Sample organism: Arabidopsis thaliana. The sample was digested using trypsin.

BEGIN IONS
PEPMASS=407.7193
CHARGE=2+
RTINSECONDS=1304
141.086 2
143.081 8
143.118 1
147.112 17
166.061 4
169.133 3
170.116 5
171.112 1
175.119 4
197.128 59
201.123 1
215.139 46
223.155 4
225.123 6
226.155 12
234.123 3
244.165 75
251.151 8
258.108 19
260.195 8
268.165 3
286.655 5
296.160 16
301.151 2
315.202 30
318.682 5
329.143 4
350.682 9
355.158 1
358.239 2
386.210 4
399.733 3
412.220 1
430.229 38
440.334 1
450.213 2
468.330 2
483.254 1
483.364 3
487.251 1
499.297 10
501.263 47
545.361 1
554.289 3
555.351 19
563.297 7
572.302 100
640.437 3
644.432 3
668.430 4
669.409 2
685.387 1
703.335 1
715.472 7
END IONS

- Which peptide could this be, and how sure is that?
    EIAADAPK (near certain)

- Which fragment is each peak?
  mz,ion
572.302,y_6
244.165,y_2
501.263,y_5
215.139,a_2
430.229,y_4
315.202,y_3
258.108,internal AAD
147.112,y_1
296.160,b_3-18
226.155,y_2-18
143.081,internal AA
225.123,b_2-18
286.655,y_6(2+)
329.143,internal AADA
554.289,y_6-18
685.387,y_7
355.158,internal ADAP
483.254,y_5-18
412.220,y_4-18